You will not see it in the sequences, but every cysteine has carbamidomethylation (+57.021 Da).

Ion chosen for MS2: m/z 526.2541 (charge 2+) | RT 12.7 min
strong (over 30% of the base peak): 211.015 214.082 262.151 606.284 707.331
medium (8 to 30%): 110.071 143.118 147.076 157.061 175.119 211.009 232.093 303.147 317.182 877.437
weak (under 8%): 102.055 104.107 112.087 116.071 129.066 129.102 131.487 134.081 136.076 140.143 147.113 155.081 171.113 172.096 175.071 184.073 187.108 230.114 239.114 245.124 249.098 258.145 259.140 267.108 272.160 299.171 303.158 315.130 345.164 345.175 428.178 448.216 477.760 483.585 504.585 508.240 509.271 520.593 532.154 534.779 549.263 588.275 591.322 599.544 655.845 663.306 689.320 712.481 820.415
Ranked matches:
1. SSGITGTADSR: 99%
Precursor error: -0.5 ppm; Intensity explained: 68%; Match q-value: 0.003; Organism: Gallus gallus
Labelled peaks: 707.331: y7 | 262.151: y2 | 606.284: y6 | 214.082: b3-H2O | 175.119: y1 | 232.093: b3 | 317.182: a4 | 143.118: internal GI-CO | 877.437: y9 | 147.076: a2 | 157.061: b2-H2O | 820.415: y8 | 689.320: y7-H2O | 549.263: y5 | 448.216: y4 | 272.160: internal GIT | 175.071: b2 | 112.087: R-NH3 immonium | 345.164: y7-H2O(2+) | 171.113: internal GI | 258.145: internal SGI | 245.124: y2-NH3 | 588.275: y6-H2O | 345.175: b4 | 230.114: internal GTA

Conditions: Conditions of this sample: material: paint reconstruction (mock-up). Digestion of the proteins employed trypsin. The fragmentation method was HCD.